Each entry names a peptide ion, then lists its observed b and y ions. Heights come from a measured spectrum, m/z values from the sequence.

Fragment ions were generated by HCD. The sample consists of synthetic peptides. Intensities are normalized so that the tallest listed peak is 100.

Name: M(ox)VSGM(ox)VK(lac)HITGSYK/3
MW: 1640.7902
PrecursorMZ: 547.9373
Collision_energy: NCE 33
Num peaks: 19
147.113 86 y1
247.111 37 b2
310.176 31 y2
334.143 14 b3
391.165 15 b4
397.208 10 y3
403.214 15 y7^2
454.230 35 y4
503.272 19 y8^2
552.806 29 y9^2
555.277 97 y5
626.324 16 y10^2
654.834 32 y11^2
668.361 65 y6
698.350 99 y12^2
747.885 14 y13^2
805.420 100 y7
1005.536 57 y8
1104.605 27 y9

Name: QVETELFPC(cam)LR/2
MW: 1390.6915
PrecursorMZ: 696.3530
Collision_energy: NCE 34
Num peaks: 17
175.119 17 y1
228.134 18 b2
288.203 6 y2
346.681 1 y5^2
357.177 7 b3
448.234 3 y3
458.225 2 b4
545.286 100 y4
587.267 2 b5
632.324 1 y10^2
692.355 70 y5
700.351 1 b6
805.439 63 y6
934.482 38 y7
1035.529 58 y8
1164.572 91 y9
1263.640 7 y10

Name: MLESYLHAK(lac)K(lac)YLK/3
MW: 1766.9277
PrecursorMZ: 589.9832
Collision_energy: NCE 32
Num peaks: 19
147.113 86 y1
245.132 61 b2
260.197 37 y2
374.174 7 b3
423.260 23 y3
461.206 6 b4
516.298 48 y7^2
572.840 44 y8^2
623.376 9 y4
624.270 1 b5
654.372 13 y9^2
697.888 59 y10^2
762.409 100 y11^2
811.418 1 b12^2
818.951 60 y12^2
823.492 27 y5
894.529 61 y6
1031.588 64 y7
1307.736 1 y9

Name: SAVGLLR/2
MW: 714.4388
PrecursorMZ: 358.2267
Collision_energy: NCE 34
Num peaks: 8
159.076 34 b2
175.119 64 y1
258.145 2 b3
288.203 11 y2
401.287 10 y3
458.309 100 y4
557.377 60 y5
628.414 5 y6

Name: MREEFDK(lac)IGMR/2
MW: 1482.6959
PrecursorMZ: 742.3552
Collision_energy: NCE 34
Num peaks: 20
175.119 57 y1
288.149 12 b2
306.159 7 y2
363.181 19 y3
417.191 4 b3
476.265 10 y4
504.726 4 b7^2
546.234 12 b4
676.381 100 y5
676.835 8 y10^2
693.302 4 b5
791.408 15 y6
808.329 91 b6
938.476 31 y7
1008.445 32 b7
1067.519 23 y8
1121.530 18 b8
1178.551 29 b9
1196.562 45 y9
1309.592 12 b10

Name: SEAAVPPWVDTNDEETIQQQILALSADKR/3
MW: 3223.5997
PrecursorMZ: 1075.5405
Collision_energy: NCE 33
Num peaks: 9
175.119 73 y1
217.082 34 b2
288.119 89 b3
303.214 45 y2
359.156 57 b4
760.431 21 y7
873.515 35 y8
1242.716 18 y11
1384.198 100 y24^2

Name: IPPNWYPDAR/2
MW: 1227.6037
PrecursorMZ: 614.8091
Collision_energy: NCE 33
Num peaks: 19
175.119 10 y1
211.144 13 b2
246.156 83 y2
308.197 1 b3
361.183 1 y3
404.193 1 y6^2
422.240 1 b4
458.236 15 y4
461.214 1 y7^2
509.741 18 y8^2
558.267 74 y9^2
608.319 1 b5
621.299 15 y5
771.382 1 b6
807.378 16 y6
921.421 16 y7
983.462 1 b8
1018.474 100 y8
1115.527 4 y9

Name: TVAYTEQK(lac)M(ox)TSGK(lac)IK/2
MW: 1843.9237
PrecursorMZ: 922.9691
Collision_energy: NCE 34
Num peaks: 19
147.113 24 y1
201.123 100 b2
260.197 21 y2
272.160 75 b3
435.224 5 b4
460.313 11 y3
517.334 32 y4
526.786 3 y8^2
604.366 31 y5
705.414 36 y6
793.373 4 b7
793.374 4 b13^2
852.450 32 y7
993.489 4 b8
1052.566 27 y8
1180.624 13 y9
1309.667 17 y10
1410.714 19 y11
1573.778 6 y12

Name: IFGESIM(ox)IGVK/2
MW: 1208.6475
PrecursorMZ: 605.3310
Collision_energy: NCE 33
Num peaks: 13
147.113 22 y1
246.181 2 y2
261.160 27 b2
303.203 14 y3
318.181 10 b3
416.287 17 y4
534.256 3 b5
563.322 18 y5
676.406 7 y6
763.438 25 y7
892.481 11 y8
949.502 100 y9
1096.571 33 y10

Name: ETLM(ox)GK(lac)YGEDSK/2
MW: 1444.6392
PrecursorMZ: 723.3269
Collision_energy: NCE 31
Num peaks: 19
147.113 74 y1
231.098 33 b2
234.145 100 y2
344.182 22 b3
349.172 31 y3
374.681 4 b6^2
478.222 5 y8^2
535.236 69 y5
549.245 2 b9^2
551.740 9 y9^2
608.282 20 y10^2
658.806 1 y11^2
698.299 57 y6
748.355 3 b6
911.418 2 b7
955.437 77 y8
1102.472 13 y9
1215.556 12 y10
1299.541 2 b11